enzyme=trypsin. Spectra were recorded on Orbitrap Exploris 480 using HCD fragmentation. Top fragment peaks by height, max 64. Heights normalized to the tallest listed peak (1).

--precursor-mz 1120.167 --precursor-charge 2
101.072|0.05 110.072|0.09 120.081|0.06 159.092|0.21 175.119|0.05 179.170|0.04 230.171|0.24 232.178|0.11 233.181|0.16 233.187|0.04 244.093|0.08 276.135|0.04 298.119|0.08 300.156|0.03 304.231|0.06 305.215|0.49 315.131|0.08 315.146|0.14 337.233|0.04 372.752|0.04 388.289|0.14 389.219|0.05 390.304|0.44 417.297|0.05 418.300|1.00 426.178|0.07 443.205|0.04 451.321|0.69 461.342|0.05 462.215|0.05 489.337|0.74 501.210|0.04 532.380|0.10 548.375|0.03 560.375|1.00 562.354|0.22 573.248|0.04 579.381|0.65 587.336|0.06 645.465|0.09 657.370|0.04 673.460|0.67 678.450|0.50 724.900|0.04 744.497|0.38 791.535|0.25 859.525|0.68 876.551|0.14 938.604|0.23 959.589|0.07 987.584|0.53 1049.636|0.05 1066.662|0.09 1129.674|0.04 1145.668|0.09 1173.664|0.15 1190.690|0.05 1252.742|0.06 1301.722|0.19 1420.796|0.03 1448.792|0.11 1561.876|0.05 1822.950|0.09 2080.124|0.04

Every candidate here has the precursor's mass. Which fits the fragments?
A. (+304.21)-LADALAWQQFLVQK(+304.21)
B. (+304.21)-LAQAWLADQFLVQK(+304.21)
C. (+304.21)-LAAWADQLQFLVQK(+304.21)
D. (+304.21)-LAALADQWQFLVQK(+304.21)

Candidate D.

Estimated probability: 99%
Fragment matches: {"Q immonium": 101.07, "F immonium": 120.08, "W immonium": 159.09, "int(DQ)": 244.09, "int(QF)": 276.14, "int(LAD)": 300.16, "whole tag": 305.22, "int(ADQ)": 315.13, "int(QW)": 315.15, "int(QFL)": 389.22, "a1+": 390.30, "b1+": 418.30, "int(QWQ)": 443.21, "y1+": 451.32, "a2+": 461.34, "int(WQF)": 462.22, "b2+": 489.34, "int(ADQW)": 501.21, "a3+": 532.38, "b3+": 560.38, "y2-NH3+": 562.35, "y2+": 579.38, "a4+": 645.47, "b4+": 673.46, "y3+": 678.45, "b5+": 744.50, "y4+": 791.54, "b6+": 859.53, "y5+": 938.60, "a7+": 959.59, "b7+": 987.58, "y6-NH3+": 1049.64, "y6+": 1066.66, "a8+": 1145.67, "b8+": 1173.66, "y7+": 1252.74, "b9+": 1301.72, "a10+": 1420.80, "b10+": 1448.79, "b11+": 1561.88}